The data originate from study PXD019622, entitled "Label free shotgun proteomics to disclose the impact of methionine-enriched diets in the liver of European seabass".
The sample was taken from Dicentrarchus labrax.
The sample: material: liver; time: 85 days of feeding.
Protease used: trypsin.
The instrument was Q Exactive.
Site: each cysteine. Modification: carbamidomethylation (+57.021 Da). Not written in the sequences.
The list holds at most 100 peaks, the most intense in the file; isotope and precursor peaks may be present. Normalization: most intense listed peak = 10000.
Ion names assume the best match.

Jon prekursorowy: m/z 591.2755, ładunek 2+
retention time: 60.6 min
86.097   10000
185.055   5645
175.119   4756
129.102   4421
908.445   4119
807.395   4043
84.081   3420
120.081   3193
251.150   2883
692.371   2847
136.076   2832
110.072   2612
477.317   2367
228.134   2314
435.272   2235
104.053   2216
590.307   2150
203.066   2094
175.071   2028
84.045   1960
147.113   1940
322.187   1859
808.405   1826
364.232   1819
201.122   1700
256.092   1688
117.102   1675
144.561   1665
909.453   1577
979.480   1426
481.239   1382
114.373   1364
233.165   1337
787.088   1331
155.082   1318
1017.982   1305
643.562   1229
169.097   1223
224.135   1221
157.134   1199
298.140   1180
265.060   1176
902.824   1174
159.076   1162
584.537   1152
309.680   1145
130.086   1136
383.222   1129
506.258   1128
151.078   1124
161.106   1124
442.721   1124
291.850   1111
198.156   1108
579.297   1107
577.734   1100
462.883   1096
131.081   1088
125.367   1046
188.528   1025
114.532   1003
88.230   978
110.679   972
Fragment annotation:
* 84.045 = imm E-H2O
* 86.097 = imm L/I
* 120.081 = imm F
* 131.081 = SA-CO internal
* 159.076 = SA internal
* 175.071 = a2+
* 175.119 = y1+
* 185.055 = b2-H2O+
* 203.066 = b2+
* 256.092 = b3-H2O+
* 322.187 = y2+
* 435.272 = y3+
* 481.239 = y8-H2O++
* 692.371 = y5+
* 807.395 = y6+
* 808.405 = y6+ 13C
* 908.445 = y7+
* 909.453 = y7+ 13C
* 979.480 = y8+
Proposed peptides:
  DSATDQELFR 0.99
Mods: none
Elemental formula: C49H76N14O20
Monoisotopic mass: 1180.5360 Da
Precursor error: +0.4 ppm
Bond coverage: 7 of 9
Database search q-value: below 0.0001
Protein's organism: Dicentrarchus labrax
Order not fixed by the main ion series: D1-S2, Q6-E7